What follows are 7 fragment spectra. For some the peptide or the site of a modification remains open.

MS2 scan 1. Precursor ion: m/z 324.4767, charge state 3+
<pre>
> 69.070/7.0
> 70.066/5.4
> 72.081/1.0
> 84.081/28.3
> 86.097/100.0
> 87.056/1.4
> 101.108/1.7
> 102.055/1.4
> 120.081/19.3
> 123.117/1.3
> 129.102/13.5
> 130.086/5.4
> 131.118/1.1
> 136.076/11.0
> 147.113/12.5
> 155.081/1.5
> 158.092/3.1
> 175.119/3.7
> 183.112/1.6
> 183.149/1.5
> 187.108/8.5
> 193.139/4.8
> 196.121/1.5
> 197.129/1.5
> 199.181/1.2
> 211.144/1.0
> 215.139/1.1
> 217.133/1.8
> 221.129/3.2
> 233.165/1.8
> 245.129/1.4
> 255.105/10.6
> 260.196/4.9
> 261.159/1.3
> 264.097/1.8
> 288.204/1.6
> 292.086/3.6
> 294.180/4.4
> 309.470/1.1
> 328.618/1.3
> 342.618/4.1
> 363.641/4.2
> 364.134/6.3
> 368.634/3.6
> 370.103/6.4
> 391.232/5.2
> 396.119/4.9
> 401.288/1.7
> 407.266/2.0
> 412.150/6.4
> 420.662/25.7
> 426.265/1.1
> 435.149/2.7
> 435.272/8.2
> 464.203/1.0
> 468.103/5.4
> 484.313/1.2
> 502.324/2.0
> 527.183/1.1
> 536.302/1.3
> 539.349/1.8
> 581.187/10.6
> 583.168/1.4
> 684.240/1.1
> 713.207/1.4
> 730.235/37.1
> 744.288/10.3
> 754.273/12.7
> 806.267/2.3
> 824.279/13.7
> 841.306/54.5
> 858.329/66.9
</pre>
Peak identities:
* 147.113 = y1
* 294.180 = y2
* 391.232 = y3
* 196.121 = y3++
* 744.288 = y6
* 858.329 = y7
* 581.187 = b5
* 129.102 = y1-H2O
* 130.086 = y1-NH3
* 328.618 = y5-NH3++
* 363.641 = y6-H2O++
* 364.134 = y6-NH3++
* 841.306 = y7-NH3
* 420.662 = y7-H2O++
* 217.133 = internal PF-CO
* 245.129 = internal PF
* 468.103 = internal NAE(ca)D
* 70.066 = immonium P
* 84.081 = immonium K-NH3
* 86.097 = immonium L/I
* 87.056 = immonium N
* 101.108 = immonium K
* 120.081 = immonium F
Proposed sequence: INAEDPFK with a calcium ion in place of two protons (+37.947 Da); the site is not settled
Certainty: probable
Observed mass: 970.408 Da

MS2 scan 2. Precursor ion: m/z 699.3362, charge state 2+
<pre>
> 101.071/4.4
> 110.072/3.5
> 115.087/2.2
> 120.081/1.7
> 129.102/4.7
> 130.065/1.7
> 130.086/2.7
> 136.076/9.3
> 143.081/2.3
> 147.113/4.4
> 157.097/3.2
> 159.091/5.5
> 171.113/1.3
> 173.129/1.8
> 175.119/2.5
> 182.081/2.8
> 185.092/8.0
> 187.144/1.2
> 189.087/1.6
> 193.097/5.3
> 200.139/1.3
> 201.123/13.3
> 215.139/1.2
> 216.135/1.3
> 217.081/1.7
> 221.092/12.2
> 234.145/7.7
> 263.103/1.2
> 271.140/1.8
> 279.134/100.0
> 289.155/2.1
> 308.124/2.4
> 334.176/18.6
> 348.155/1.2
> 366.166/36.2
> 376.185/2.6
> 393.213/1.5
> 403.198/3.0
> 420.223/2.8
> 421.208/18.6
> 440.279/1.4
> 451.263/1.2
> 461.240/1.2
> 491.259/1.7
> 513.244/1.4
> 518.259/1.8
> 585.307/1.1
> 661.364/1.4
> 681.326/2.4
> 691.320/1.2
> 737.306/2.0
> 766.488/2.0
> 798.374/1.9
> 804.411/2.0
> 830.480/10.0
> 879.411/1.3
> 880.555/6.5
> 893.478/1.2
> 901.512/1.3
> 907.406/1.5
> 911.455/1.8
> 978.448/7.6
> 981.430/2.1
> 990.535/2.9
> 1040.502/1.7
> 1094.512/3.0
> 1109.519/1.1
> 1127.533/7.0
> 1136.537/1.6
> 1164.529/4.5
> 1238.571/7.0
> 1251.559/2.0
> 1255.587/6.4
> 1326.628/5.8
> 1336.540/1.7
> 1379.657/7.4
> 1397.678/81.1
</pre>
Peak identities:
* 147.113 = y1
* 234.145 = y2
* 420.223 = y3
* 491.259 = y4
* 661.364 = y6
* 798.374 = y7
* 911.455 = y8
* 1040.502 = y9
* 1127.533 = y10
* 1255.587 = y11
* 1326.628 = y12
* 143.081 = b2
* 271.140 = b3
* 737.306 = b7
* 907.406 = b9
* 978.448 = b10
* 1164.529 = b11
* 1251.559 = b12
* 129.102 = y1-H2O
* 130.086 = y1-NH3
* 216.135 = y2-H2O
* 403.198 = y3-NH3
* 1109.519 = y10-H2O
* 1238.571 = y11-NH3
* 115.087 = a2
* 879.411 = a9
* 1136.537 = a11
* 101.071 = immonium Q
* 159.091 = immonium W
Proposed sequence: AAQSEIDAVAWSK and a sodium ion in place of a proton (+21.982 Da), position not fixed by the fragments
Certainty: probable
Observed mass: 1396.658 Da

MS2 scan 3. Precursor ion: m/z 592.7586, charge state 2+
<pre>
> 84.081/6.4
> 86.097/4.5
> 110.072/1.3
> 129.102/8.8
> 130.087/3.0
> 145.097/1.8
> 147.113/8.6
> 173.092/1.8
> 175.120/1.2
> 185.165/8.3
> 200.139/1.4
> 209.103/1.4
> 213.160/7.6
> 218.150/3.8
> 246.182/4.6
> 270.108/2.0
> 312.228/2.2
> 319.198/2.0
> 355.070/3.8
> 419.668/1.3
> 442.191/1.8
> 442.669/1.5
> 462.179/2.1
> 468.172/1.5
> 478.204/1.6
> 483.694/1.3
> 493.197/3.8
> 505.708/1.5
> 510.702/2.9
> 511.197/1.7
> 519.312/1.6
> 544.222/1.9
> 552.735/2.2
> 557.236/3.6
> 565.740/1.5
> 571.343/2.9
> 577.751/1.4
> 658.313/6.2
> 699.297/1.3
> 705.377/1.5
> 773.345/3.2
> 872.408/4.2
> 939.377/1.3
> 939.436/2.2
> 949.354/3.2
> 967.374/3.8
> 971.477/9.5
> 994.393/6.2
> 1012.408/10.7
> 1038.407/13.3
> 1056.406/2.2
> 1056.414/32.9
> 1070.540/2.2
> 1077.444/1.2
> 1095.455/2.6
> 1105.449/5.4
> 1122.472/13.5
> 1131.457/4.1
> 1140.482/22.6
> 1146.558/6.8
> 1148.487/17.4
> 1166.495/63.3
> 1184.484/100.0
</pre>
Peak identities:
* 147.113 = y1
* 218.150 = y2
* 319.198 = y3
* 519.312 = y5
* 478.204 = y9++
* 1012.408 = y10
* 557.236 = y11++
* 173.092 = b2
* 442.191 = b5
* 967.374 = b10
* 1038.407 = b11
* 129.102 = y1-H2O
* 130.087 = y1-NH3
* 200.139 = y2-H2O
* 1095.455 = y11-H2O
* 949.354 = b10-H2O
* 145.097 = a2
* 939.377 = a10
* 84.081 = immonium K-NH3
* 86.097 = immonium L/I
Proposed sequence: ATGPDGESLTAK with a calcium ion in place of two protons (+37.947 Da) (unlocalised)
Certainty: possible
Observed mass: 1183.503 Da

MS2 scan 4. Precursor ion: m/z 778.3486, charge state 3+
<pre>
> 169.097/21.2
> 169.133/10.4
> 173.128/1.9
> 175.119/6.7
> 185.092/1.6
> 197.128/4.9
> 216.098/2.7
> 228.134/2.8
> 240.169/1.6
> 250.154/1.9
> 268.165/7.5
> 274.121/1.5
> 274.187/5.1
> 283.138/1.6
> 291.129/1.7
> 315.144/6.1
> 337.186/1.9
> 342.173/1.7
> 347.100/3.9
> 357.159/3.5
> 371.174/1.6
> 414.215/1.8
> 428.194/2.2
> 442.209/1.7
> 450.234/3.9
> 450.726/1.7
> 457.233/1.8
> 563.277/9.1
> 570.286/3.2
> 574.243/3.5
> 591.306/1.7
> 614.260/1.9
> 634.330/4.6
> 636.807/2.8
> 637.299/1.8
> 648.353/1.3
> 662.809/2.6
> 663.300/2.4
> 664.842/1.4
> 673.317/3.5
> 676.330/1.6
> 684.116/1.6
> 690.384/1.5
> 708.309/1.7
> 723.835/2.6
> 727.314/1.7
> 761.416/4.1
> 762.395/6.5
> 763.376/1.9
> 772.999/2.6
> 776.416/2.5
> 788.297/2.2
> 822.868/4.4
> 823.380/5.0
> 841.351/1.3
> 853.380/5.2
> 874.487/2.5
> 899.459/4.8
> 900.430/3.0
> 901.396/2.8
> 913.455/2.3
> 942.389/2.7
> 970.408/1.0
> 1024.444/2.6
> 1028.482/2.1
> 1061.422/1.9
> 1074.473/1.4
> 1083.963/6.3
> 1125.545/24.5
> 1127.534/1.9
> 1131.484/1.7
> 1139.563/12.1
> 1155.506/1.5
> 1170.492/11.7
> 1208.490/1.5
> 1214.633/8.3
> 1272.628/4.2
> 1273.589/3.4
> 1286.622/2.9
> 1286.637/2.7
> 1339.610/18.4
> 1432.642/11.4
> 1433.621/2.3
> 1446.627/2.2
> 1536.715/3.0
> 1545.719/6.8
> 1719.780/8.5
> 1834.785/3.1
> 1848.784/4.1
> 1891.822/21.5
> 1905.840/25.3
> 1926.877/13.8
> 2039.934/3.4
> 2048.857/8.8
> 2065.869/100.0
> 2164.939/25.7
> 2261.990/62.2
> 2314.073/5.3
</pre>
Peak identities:
* 175.119 = y1
* 274.187 = y2
* 634.330 = y5
* 762.395 = y6
* 899.459 = y7
* 450.234 = y7++
* 1028.482 = y8
* 1125.545 = y9
* 563.277 = y9++
* 1272.628 = y10
* 636.807 = y10++
* 1432.642 = y11
* 1545.719 = y12
* 1719.780 = y13
* 1905.840 = y15
* 2065.869 = y16
* 2164.939 = y17
* 2261.990 = y18
* 1131.484 = y18++
* 169.097 = b2
* 268.165 = b3
* 428.194 = b4
* 614.260 = b6
* 788.297 = b7
* 901.396 = b8
* 1061.422 = b9
* 1208.490 = b10
* 708.309 = y11-NH3++
* 2048.857 = y16-NH3
* 1024.444 = y16-H2O++
* 1074.473 = y17-NH3++
* 250.154 = b3-H2O
* 841.351 = b14-H2O++
* 240.169 = a3
* 169.133 = internal PV-CO
* 197.128 = internal PV
* 274.121 = internal IC(cam)
* 347.100 = internal C(cam)GE
* 357.159 = internal PVC(cam)
Proposed sequence: APVC(cam)GEC(pam)IC(cam)FPEHQTC(cam)VVR
Certainty: probable
Formula: C97H153N29O30S4 | Observed mass: 2332.024 Da

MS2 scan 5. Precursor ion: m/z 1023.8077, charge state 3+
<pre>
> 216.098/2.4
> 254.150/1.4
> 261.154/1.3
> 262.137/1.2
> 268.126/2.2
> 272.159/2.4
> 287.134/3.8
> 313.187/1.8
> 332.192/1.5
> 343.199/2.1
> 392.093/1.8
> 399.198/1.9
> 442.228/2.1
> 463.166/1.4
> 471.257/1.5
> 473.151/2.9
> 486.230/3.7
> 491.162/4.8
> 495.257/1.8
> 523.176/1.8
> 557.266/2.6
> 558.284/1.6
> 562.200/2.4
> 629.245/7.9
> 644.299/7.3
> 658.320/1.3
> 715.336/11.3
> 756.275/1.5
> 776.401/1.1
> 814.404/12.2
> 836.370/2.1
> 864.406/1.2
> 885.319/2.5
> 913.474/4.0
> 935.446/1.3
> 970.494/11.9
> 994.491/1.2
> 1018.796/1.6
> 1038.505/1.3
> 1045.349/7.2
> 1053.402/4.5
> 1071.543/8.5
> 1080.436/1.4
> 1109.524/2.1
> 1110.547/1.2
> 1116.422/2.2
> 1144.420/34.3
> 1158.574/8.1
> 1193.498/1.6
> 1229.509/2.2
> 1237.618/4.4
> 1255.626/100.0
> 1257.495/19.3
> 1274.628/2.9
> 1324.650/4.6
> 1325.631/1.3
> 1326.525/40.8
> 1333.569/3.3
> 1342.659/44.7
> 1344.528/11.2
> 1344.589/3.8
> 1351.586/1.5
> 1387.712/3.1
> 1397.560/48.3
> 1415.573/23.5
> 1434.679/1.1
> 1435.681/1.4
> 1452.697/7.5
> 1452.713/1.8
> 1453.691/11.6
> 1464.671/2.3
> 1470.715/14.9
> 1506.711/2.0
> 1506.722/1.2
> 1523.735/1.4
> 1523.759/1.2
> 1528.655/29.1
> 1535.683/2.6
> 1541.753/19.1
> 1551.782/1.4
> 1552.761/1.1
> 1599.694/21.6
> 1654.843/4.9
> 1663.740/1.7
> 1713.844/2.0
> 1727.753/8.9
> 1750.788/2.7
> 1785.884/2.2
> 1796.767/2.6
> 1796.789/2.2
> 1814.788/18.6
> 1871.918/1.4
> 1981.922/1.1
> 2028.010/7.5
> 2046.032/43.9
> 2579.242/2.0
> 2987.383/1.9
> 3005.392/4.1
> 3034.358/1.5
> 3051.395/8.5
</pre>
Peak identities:
* 262.137 = y2
* 399.198 = y3
* 486.230 = y4
* 557.266 = y5
* 644.299 = y6
* 715.336 = y7
* 814.404 = y8
* 913.474 = y9
* 970.494 = y10
* 1071.543 = y11
* 1158.574 = y12
* 1255.626 = y13
* 1342.659 = y14
* 1470.715 = y15
* 1541.753 = y16
* 1654.843 = y17
* 2579.242 = y26
* 392.093 = b3
* 491.162 = b4
* 562.200 = b5
* 756.275 = b7
* 885.319 = b8
* 1045.349 = b9
* 523.176 = b9++
* 1144.420 = b10
* 1257.495 = b11
* 1344.528 = b12
* 1415.573 = b13
* 1528.655 = b14
* 1599.694 = b15
* 1727.753 = b16
* 1814.788 = b17
* 1237.618 = y13-H2O
* 1324.650 = y14-H2O
* 1325.631 = y14-NH3
* 1452.713 = y15-H2O
* 1453.691 = y15-NH3
* 1523.735 = y16-H2O
* 473.151 = b4-H2O
* 1193.498 = b11-CH4SO
* 1326.525 = b12-H2O
* 1397.560 = b13-H2O
* 1750.788 = b17-CH4SO
* 1796.767 = b17-H2O
* 463.166 = a4
* 1116.422 = a10
* 1229.509 = a11
* 216.098 = internal QS
* 254.150 = internal TVA-H2O
* 272.159 = internal TVA
* 287.134 = internal AQS
* 313.187 = internal LAQ
* 343.199 = internal SALA
* 442.228 = internal PSTGV
Proposed sequence: C(pyrocam)M(ox)TVAGHEC(cam)VISALAQSPSTGVVASASHDK
Certainty: likely
Observed mass: 3068.401 Da

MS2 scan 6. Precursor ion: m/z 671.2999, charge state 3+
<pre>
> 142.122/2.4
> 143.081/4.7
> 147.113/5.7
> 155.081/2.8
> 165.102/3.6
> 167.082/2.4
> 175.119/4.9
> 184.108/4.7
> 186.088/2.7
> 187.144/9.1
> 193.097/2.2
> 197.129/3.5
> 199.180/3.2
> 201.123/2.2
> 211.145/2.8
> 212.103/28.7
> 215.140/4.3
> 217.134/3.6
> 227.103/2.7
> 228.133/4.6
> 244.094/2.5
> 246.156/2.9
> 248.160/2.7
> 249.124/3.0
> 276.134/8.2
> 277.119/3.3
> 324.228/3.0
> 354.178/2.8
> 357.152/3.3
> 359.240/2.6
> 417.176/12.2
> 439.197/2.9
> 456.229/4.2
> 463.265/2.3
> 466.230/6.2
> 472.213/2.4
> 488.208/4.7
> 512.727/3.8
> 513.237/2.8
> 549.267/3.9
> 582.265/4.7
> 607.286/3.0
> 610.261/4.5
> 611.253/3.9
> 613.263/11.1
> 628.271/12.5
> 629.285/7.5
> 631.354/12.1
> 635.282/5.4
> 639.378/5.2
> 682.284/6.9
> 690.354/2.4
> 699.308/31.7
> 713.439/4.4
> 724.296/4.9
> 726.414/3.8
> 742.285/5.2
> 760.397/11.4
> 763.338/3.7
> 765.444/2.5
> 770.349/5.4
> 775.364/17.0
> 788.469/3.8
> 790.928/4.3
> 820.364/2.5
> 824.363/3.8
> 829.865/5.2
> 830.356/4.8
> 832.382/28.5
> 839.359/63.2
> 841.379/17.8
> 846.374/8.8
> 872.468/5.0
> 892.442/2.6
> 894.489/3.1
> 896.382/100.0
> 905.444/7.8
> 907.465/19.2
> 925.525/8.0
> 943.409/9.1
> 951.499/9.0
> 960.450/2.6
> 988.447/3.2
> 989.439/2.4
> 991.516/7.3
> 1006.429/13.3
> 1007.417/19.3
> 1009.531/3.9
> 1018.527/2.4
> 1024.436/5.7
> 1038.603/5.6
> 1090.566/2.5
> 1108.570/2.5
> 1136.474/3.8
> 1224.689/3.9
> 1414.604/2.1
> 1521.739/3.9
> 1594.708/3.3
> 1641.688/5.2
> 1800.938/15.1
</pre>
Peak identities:
* 147.113 = y1
* 248.160 = y2
* 466.230 = y3
* 613.263 = y4
* 839.359 = y6
* 896.382 = y7
* 1024.436 = y8
* 512.727 = y8++
* 1414.604 = y12
* 829.865 = y14++
* 143.081 = b2
* 354.178 = b4
* 770.349 = b8
* 841.379 = b9
* 988.447 = b10
* 549.267 = y4-CH4SO
* 724.296 = y5-H2O
* 775.364 = y6-CH4SO
* 832.382 = y7-CH4SO
* 1006.429 = y8-H2O
* 1007.417 = y8-NH3
* 1594.708 = y14-CH4SO
* 1641.688 = y14-NH3
* 824.363 = b9-NH3
* 244.094 = internal GDA
* 417.176 = internal PFGD
* 628.271 = internal PNPFGD
* 635.282 = internal PFGDAF
Proposed sequence: AAPNPFGDAFQGPEM(ox)W(diox)TK
Certainty: probable
Formula: C90H126N22O29S | Observed mass: 2010.878 Da

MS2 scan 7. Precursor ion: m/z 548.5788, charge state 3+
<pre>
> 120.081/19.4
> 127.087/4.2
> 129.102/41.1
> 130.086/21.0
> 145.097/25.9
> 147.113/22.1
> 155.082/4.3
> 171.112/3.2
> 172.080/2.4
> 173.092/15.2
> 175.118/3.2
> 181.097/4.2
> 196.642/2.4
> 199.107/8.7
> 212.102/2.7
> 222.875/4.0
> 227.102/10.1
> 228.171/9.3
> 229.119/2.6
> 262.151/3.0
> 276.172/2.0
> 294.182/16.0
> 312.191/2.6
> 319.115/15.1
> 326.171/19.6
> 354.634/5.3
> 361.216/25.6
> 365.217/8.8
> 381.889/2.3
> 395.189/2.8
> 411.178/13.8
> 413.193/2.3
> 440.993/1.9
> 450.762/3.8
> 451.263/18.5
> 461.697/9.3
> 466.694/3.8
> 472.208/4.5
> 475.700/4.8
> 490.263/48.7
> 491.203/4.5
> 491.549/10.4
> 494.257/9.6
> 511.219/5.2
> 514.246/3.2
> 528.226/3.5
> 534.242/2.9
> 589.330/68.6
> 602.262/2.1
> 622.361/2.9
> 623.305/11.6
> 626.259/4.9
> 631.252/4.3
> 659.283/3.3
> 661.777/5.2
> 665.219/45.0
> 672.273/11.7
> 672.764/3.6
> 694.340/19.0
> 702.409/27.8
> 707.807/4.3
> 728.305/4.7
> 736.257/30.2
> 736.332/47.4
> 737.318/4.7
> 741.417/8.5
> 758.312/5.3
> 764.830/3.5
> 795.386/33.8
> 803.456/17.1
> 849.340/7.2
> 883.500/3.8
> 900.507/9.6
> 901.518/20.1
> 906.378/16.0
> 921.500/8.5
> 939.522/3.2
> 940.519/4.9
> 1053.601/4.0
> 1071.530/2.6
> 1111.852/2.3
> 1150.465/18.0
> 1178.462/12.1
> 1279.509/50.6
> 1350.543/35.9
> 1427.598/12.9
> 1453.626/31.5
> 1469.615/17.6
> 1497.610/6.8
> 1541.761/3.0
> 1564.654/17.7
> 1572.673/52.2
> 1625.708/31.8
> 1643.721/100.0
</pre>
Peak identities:
* 147.113 = y1
* 294.182 = y2
* 365.217 = y3
* 494.257 = y4
* 623.305 = y5
* 694.340 = y6
* 795.386 = y7
* 490.263 = y9++
* 602.262 = y11++
* 659.283 = y12++
* 707.807 = y13++
* 472.208 = y13+++
* 736.332 = y14++
* 1572.673 = y15
* 173.092 = b2
* 665.219 = b7
* 736.257 = b8
* 849.340 = b9
* 1150.465 = b12
* 1279.509 = b13
* 1350.543 = b14
* 1497.610 = b15
* 129.102 = y1-H2O
* 130.086 = y1-NH3
* 276.172 = y2-H2O
* 1453.626 = y14-H2O
* 155.082 = b2-H2O
* 212.102 = b3-H2O
* 145.097 = a2
* 1469.615 = a15
* 1643.721 = p
* 120.081 = immonium F
Proposed sequence: ATGPNGEALTAEEAFK with a calcium ion in place of two protons (+37.947 Da); the site is not settled
Certainty: probable
Species: Arabidopsis thaliana | Observed mass: 1642.715 Da

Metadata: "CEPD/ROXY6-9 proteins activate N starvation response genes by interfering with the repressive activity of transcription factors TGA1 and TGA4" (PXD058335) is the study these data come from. Derived from Arabidopsis thaliana. Roots labeled with 150 µM biotin for 1 h; streptavidin bead enrichment of biotinylated proteins, SDS-PAGE in-gel trypsin digest, C18 StageTip cleanup; nanoLC-MS/MS on Q Exactive HF, DDA top10 HCD. The peptides result from digestion with trypsin. Tandem mass spectra were obtained on Q Exactive HF. Processing: isotope clusters collapsed and converted to charge 1; other peaks left as measured.